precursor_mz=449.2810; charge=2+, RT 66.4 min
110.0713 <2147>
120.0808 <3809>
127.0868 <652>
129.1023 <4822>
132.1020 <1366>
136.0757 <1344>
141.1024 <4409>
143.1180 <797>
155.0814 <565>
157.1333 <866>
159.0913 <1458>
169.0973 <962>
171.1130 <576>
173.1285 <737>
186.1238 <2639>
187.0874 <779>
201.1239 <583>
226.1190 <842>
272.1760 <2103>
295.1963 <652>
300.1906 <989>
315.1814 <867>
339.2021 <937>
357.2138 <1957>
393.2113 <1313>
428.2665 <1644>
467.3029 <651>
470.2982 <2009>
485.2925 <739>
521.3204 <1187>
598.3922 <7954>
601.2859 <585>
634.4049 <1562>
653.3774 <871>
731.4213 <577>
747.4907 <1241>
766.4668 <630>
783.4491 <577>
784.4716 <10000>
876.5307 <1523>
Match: IWKIGPAL [99%]
Modifications: none
Elemental formula: C45H72N10O9
Cleavages seen: 6 of 7
Protein: Aldehyde dehydrogenase 1A1 (ALDH1A1, P00352)
Position in protein: 177-184
Residues the ladder does not order: P6-A7
Ion assignments: 127.0868 int GP-CO, 132.1020 y1, 141.1024 int PA-CO, 143.1180 int IG-CO, 155.0814 int GP, 159.0913 imm(W), 169.0973 int PA, 171.1130 int IG, 226.1190 int GPA, 272.1760 a2, 300.1906 y3, 315.1814 int WK, 339.2021 y4-H2O, 357.2138 y4, 428.2665 b3, 470.2982 y5, 598.3922 y6, 766.4668 b7, 784.4716 y7

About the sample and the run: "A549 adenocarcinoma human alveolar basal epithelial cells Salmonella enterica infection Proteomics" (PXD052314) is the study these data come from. The study covers Escherichia coli and Homo sapiens. Sample details: strain: A549; material: cells. The peptides under study were measured in the absence of a protease digestion step. Spectra were acquired by HCD fragmentation; the instrument was Orbitrap Exploris 480.